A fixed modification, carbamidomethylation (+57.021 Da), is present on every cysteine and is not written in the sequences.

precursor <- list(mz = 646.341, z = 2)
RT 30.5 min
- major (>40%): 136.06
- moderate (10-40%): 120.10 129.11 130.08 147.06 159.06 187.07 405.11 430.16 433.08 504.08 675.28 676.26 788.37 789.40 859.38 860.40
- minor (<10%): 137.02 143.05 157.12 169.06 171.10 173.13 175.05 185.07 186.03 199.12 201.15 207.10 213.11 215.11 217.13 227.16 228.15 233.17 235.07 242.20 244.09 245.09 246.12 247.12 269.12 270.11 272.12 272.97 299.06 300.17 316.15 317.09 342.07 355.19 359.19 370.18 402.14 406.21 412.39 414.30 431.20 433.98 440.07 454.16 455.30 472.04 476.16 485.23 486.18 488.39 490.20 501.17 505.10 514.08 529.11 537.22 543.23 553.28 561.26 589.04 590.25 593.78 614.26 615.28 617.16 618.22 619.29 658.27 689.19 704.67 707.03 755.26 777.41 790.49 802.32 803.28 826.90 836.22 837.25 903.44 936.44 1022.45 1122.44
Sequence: (-17.03)-QSAYAINAMLVK
Certainty: 99%
Mods: cyclisation to pyroglutamate on the N-terminus
Elemental formula: C58H94N14O17S
Calculated mass: 1290.6642 Da
Backbone bonds with an ion: 10 of 11
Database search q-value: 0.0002
Source protein: Metastasis-associated protein MTA3 (MTA1-like, A0A0B4KG70)
Residues: 623-634
Organism: Drosophila melanogaster
Precursor neutral mass: 1290.667 Da
Residues the ladder does not order: Q1-S2
Interpreted peaks: {"Y immonium": 136.06, "y1": 147.06, "b2": 199.12, "y2": 246.12, "y3": 359.19, "a4": 405.11, "y8(2+)": 430.16, "b4": 433.08, "b4 isotope": 433.98, "a5": 476.16, "b5-H2O": 486.18, "y4": 490.20, "b5": 504.08, "b5 isotope": 505.10, "y5-H2O": 543.23, "y5": 561.26, "b6": 617.16, "y6-NH3": 658.27, "y6": 675.28, "y6 isotope": 676.26, "y7": 788.37, "y7 isotope": 789.40, "b8": 802.32, "b8 isotope": 803.28, "y8": 859.38, "y8 isotope": 860.40, "y9": 1022.45}

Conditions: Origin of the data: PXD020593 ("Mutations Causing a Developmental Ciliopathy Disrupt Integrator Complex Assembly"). The study's record names Drosophila melanogaster and Homo sapiens. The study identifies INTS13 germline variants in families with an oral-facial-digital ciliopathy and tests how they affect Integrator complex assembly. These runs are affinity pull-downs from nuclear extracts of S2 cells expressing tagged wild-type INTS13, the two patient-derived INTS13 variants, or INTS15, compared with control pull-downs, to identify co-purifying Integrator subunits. Sample details: strain: S2. Proteins were cut into peptides with trypsin. The experiment used Orbitrap Fusion as its mass spectrometer. Fragments were measured at unit resolution, so match them within 0.5 m/z.